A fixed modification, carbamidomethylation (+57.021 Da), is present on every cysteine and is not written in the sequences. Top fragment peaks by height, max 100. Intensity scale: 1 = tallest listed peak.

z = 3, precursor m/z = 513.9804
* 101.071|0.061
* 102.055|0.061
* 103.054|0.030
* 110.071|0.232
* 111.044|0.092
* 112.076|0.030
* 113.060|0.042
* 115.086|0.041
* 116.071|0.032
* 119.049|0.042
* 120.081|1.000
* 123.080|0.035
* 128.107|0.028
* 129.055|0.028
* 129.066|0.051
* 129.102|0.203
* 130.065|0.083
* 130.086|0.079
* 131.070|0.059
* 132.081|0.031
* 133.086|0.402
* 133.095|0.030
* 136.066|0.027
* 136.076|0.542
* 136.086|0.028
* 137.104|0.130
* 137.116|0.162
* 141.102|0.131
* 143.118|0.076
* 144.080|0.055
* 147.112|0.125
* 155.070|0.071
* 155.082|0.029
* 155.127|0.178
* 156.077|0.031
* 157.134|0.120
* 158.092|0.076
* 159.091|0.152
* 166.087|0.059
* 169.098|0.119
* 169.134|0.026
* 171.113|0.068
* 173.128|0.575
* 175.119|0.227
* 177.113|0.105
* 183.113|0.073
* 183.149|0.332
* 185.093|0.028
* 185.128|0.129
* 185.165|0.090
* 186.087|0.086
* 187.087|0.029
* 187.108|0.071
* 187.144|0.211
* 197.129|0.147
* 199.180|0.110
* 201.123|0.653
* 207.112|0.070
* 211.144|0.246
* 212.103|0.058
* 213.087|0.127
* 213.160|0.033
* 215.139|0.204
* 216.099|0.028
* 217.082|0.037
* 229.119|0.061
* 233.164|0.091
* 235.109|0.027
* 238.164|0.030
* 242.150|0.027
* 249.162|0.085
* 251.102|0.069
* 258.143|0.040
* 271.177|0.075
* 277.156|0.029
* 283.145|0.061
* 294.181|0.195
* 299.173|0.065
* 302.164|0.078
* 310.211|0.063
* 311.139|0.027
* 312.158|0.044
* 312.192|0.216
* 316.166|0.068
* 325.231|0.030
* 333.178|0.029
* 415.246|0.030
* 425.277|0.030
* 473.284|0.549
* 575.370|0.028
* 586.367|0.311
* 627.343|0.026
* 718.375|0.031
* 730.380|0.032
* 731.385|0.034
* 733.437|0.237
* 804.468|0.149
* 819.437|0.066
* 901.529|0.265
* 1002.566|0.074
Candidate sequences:
1) ITIPITPAFLGQLR (prob. 0.99)
Modifications: none | Molecular formula: C73H122N18O18 | Calculated monoisotopic mass: 1538.9184 Da | Intensity explained: 36% | Bonds covered: 9 of 13 | Source protein: Sterile alpha motif domain-containing protein 9 (SAMD9, Q5K651) | Precursor neutral mass: 1538.919 Da | Order not shown by the fragments: I1-T2, I3-P4, G11-L13
Fragment assignments:
- imm(Q), 101.071
- imm(F), 120.081
- y1-NH3+, 158.092
- y1+, 175.119
- a2+, 187.144
- b2-H2O+, 197.129
- b2+, 215.139
- y2-NH3+, 271.177
- internal TIP-H2O, 294.181
- internal LGQ, 299.173
- b3-H2O+, 310.211
- internal TIP, 312.192
- internal PAF, 316.166
- b4+, 425.277
- y4+, 473.284
- y5+, 586.367
- y6+, 733.437
- y7+, 804.468
- y8+, 901.529
- y9+, 1002.566

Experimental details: Taxonomy: Homo sapiens. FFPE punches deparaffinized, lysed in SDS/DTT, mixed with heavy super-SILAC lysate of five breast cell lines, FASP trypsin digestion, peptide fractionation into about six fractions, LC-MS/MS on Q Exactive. Conditions of this sample: material: breast tumour tissue (FFPE) spiked with super-SILAC mix. enzyme=trypsin. For these spectra the fragmentation method was HCD.